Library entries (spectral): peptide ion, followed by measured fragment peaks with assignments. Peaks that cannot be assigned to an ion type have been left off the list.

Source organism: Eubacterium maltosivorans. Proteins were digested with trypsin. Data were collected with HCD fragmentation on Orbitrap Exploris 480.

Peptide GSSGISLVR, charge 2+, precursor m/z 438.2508
117.067	15	a2
145.061	20	b2
201.124	13	int IS
214.084	14	b3-H2O
357.221	14	y7-H2O++
387.270	14	y3
474.301	100	y4
587.388	19	y5
644.405	39	y6
731.433	31	y7
ID confidence: 99%

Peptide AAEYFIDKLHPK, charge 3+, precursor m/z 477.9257
102.055	25	immonium E
115.087	99	a2
120.081	62	immonium F
136.076	34	immonium Y
143.082	73	b2
147.112	18	y1
173.091	21	int AE-CO
201.089	21	int AE
226.155	19	y2-H2O
244.165	100	y2
265.118	35	int EY-CO
293.113	25	int EY
499.293	46	y8++
580.826	65	y9++
622.406	25	y5
636.337	26	y10-H2O++
645.348	25	y10++
645.846	38	y10++ M+1
680.875	38	y11++
737.419	76	y6
850.512	51	y7
997.589	23	y8
ID confidence: 99%